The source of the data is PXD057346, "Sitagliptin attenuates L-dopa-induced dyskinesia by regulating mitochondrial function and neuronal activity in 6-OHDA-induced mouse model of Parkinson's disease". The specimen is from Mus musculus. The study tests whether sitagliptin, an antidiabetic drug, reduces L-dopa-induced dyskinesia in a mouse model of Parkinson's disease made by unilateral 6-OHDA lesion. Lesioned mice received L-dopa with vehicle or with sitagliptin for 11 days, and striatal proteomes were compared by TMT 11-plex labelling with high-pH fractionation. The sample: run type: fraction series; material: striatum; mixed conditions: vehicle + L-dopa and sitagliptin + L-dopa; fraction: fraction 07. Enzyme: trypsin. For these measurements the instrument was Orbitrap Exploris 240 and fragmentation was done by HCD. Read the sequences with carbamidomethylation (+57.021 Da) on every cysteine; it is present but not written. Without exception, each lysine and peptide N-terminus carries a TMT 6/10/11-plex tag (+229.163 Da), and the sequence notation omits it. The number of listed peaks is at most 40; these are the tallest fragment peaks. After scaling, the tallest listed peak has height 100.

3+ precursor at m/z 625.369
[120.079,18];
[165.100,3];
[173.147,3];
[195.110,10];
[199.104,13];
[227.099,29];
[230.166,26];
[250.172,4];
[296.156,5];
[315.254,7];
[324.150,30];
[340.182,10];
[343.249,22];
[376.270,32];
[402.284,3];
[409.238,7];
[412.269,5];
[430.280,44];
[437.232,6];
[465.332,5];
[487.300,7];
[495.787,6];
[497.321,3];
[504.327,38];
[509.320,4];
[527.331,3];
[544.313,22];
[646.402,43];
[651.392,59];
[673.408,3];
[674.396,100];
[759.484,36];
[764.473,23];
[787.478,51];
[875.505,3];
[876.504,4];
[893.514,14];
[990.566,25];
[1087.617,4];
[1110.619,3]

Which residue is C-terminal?
Lysine (K)

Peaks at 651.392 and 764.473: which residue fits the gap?
They sit 113.081 apart, and that matches leucine or isoleucine (L/I) (residue mass 113.084).

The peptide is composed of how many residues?
It has 12 residues.

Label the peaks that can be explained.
{"y1 +K": 376.270, "y2 +Q": 504.327, "y3 +F": 651.392, "y4 +I": 764.473, "y5 +E": 893.514, "y6 +P": 990.566, "y6(2+)": 495.787, "y7 +P": 1087.617, "y7(2+)": 544.313, "b1 +L": 343.249, "b2 +S": 430.280, "b3 +P": 527.331, "b4 +F": 674.396, "b5 +L": 787.478, "b8 +PPE": 1110.619, "y2-NH3": 487.300, "y5-H2O": 875.505, "b2-H2O": 412.269, "b3-H2O": 509.320, "a1": 315.254, "a2": 402.284, "a4": 646.402, "a5": 759.484, "int. PP": 195.110, "int. PE-CO": 199.104, "int. PE": 227.099, "int. PPE": 324.150, "int. PEI": 340.182, "int. LPPE": 437.232, "imm. F": 120.079, "cleaved tag": 230.166, "y5-H2O+i": 876.504}

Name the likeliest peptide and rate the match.
  LSPFLPPEIFQK, probability 99%

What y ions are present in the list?
y1, y2, y3, y4, y5, y6 and y7.

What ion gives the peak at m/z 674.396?
For m/z 674.396, the assignment is b4: the first 4 residues (LSPF), charge 1+.

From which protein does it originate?
VPS9 domain-containing protein 1 (Vps9d1, Q8C190), residues 122 to 133.

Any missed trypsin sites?
It has none.